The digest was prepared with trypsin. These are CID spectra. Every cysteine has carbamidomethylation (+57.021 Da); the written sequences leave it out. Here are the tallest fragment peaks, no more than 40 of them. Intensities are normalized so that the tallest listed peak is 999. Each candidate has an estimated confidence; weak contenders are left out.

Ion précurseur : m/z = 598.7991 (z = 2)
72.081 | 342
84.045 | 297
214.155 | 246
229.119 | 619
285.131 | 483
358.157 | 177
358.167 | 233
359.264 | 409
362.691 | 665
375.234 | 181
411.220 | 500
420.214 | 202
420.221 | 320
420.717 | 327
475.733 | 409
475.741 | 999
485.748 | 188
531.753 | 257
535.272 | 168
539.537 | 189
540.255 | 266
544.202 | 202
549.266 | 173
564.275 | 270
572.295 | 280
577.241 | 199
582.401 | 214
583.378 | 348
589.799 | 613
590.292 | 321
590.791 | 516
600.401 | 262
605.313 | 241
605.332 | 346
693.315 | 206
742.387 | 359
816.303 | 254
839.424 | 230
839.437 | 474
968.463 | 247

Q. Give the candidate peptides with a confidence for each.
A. VEEPHTETVR
Probability correct: 99%

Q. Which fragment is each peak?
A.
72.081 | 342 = immonium V
84.045 | 297 = immonium E-H2O
214.155 | 246 = none
229.119 | 619 = b_2+
285.131 | 483 = none
358.157 | 177 = b_3+
358.167 | 233 = none
359.264 | 409 = none
362.691 | 665 = y_6-H2O++
375.234 | 181 = y_3+
411.220 | 500 = y_7-H2O++
420.214 | 202 = none
420.221 | 320 = y_7++
420.717 | 327 = none
475.733 | 409 = none
475.741 | 999 = y_8-H2O++
485.748 | 188 = none
531.753 | 257 = none
535.272 | 168 = none
539.537 | 189 = none
540.255 | 266 = y_9-H2O++
544.202 | 202 = none
549.266 | 173 = y_9++
564.275 | 270 = none
572.295 | 280 = none
577.241 | 199 = none
582.401 | 214 = none
583.378 | 348 = none
589.799 | 613 = precursor-H2O++
590.292 | 321 = precursor-NH3++
590.791 | 516 = none
600.401 | 262 = none
605.313 | 241 = none
605.332 | 346 = y_5+
693.315 | 206 = b_6+
742.387 | 359 = y_6+
816.303 | 254 = none
839.424 | 230 = none
839.437 | 474 = y_7+
968.463 | 247 = y_8+

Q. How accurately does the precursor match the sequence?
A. Calculated m/z 598.7989 implies an error of +0.3 ppm.